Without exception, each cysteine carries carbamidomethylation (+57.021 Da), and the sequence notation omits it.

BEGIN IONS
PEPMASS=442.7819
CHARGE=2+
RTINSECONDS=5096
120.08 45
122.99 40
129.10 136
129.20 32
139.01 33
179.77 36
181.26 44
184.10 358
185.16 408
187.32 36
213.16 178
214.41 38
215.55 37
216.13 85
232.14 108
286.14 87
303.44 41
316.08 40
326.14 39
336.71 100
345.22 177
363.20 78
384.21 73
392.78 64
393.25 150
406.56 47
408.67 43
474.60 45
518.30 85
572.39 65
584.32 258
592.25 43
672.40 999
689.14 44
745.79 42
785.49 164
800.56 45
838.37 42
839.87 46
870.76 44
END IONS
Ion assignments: 185.16 = a(2), 213.16 = b(2), 232.14 = y(2), 336.71 = y(5) 2+, 345.22 = y(3), 393.25 = y(6) 2+, 672.40 = y(5), 785.49 = y(6)
Likeliest peptide: VIK[Succinyl]VLGR
How sure: 90%
Mods: succinylation on K3
Chemical formula: C40H73N11O11
Calculated monoisotopic mass: 883.5491 Da
Precursor mass error: +0.2 ppm
Measured neutral mass: 883.549 Da
Order not fixed by the main ion series: K3-V4, G6-R7

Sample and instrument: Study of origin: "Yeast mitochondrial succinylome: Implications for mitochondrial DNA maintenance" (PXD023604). Sampled organism(s): Saccharomyces cerevisiae. Conditions of this sample: material: mitochondria (mitoplasts); genotype: wild type; extract: anti-succinyllysine enrichment. Peptides were generated by digestion with trypsin. Instrument: LTQ Orbitrap Elite; fragmentation: HCD.